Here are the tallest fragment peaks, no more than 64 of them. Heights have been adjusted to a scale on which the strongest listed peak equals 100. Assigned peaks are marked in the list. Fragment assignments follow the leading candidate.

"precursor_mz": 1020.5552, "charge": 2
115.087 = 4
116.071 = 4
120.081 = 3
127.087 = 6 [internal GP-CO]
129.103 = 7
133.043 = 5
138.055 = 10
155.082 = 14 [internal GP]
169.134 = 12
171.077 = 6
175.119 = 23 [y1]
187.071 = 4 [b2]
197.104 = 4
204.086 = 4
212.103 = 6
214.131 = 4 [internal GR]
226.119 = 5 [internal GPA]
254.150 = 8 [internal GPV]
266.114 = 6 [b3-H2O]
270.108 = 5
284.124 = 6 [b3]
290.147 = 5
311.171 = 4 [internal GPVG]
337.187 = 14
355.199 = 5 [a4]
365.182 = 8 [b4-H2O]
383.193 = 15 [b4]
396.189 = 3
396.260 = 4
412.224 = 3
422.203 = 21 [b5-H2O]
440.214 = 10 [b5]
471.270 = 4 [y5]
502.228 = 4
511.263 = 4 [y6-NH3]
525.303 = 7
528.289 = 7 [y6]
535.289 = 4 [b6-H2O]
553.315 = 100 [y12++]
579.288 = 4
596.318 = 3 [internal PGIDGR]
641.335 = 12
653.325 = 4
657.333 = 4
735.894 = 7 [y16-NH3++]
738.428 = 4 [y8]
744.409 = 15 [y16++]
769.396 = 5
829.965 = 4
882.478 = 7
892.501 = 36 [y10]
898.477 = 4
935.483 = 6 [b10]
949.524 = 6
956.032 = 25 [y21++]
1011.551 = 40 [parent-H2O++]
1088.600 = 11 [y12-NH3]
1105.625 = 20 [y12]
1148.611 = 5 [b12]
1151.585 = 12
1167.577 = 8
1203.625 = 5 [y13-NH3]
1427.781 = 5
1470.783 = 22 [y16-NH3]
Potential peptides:
1) EGPVGLPGIDGRPGPIGPAGAR (prob. 99%)
Modified residues: none | Monoisotopic mass: 2039.0912 Da | Mass error: +2.3 ppm | Protein's organism: Homo sapiens | Precursor neutral mass: 2039.096 Da | Order taken from the database: P7-D10, G11-R12, P13-G14, P15-I16, P18-A21

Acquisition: The analysed material came from Homo sapiens. Sample details: strain: normal human dermal fibroblasts (primary); material: cell culture supernatant (secreted proteins); treatment: untreated control; method: label-free DDA, Q Exactive. Proteolysis: trypsin. Method used for fragmentation: HCD.